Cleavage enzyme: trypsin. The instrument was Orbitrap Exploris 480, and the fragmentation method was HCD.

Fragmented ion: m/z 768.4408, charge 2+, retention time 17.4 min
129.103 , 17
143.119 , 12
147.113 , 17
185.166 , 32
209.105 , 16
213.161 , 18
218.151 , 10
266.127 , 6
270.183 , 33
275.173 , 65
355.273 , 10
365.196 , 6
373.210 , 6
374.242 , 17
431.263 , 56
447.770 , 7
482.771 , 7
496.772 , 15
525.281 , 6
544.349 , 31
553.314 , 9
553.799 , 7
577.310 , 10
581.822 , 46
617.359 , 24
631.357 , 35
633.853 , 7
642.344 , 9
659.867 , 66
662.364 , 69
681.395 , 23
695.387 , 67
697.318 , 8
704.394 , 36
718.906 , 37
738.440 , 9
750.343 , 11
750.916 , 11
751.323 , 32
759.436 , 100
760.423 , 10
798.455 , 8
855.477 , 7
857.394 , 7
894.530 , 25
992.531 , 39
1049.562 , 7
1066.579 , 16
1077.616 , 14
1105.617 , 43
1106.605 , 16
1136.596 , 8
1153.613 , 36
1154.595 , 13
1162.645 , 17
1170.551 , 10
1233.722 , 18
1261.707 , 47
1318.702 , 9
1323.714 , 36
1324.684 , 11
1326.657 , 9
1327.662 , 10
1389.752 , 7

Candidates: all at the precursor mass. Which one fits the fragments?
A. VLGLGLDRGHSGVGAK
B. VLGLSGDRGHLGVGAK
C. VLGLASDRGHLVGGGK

Choose B, VLGLSGDRGHLGVGAK. b and y ions matched in the spectrum: 23 for A, 30 for B and 11 for C.

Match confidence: 99%
Peak annotations:
129.10: y1-H2O
147.11: y1
185.17: a2
213.16: b2
218.15: y2
270.18: b3
275.17: y3
365.20: internal GHLG
374.24: y4
431.26: y5
447.77: y9^2
496.77: b10^2
525.28: y11-NH3^2
544.35: y6
553.31: b11^2
577.31: y12^2
581.82: b12^2
631.36: b13^2
633.85: y13^2
642.34: b7
659.87: b14^2
662.36: y14^2
695.39: b15^2
718.91: y15^2
759.44: precursor-H2O^2
798.46: b8
855.48: b9
894.53: y9
992.53: b10
1049.56: y11-NH3
1066.58: y11
1077.62: a11
1105.62: b11
1136.60: y12-NH3
1153.61: y12
1162.65: b12
1261.71: b13
1323.71: y14